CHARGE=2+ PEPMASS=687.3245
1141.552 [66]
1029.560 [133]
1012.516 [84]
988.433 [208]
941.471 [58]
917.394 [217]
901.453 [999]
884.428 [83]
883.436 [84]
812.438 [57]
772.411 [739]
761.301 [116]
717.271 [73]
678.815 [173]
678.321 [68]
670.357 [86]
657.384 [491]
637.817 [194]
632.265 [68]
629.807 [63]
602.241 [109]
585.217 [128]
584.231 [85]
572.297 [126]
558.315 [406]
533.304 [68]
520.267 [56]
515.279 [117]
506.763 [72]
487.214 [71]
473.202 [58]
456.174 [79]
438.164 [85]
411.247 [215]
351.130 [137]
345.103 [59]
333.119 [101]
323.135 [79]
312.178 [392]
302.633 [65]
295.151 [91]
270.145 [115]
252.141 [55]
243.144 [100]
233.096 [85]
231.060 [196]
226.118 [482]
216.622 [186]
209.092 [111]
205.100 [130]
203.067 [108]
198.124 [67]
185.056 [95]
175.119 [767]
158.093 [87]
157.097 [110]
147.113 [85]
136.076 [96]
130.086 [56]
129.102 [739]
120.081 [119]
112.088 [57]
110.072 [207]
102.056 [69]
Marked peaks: y1+ (175.119), y2+ (312.178), y3+ (411.247), y4+ (558.315), y5+ (657.384), y6+ (772.411), y7+ (901.453), y8+ (1029.560), y8++ (515.279), y9++ (572.297), y10++ (629.807), b2+ (231.060), b3+ (345.103), b4+ (473.202), b5+ (602.241), b6+ (717.271), y1-NH3+ (158.093), y2-NH3+ (295.151), y7-H2O+ (883.436), y7-NH3+ (884.428), y8-NH3+ (1012.516), y8-NH3++ (506.763), b4-NH3+ (456.174), b5-H2O+ (584.231), b5-NH3+ (585.217), a2+ (203.067), precursor-H2O++ (678.321), precursor-NH3++ (678.815), int(NK) (243.144), int(DNKE) (487.214), Imm-E (102.056), Imm-H (110.072), Imm-R-NH3 (112.088), Imm-F (120.081)
Top hit: DDNKEDVFVHR, almost certain
Modifications: none
Error: -2.0 ppm
Matched intensity: 62%
Cleavages seen: 10 of 10
Species: Echinococcus multilocularis
Neutral mass: 1372.634 Da
Order not fixed by the main ion series: none

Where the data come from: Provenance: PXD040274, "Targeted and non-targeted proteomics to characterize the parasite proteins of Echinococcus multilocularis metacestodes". organism=Echinococcus multilocularis. Recorded for this sample: material: metacestode vesicle tissue; method: nanoLC C18, Q Exactive, data-dependent label-free. Protein cleavage by trypsin. Precursors were fragmented using HCD.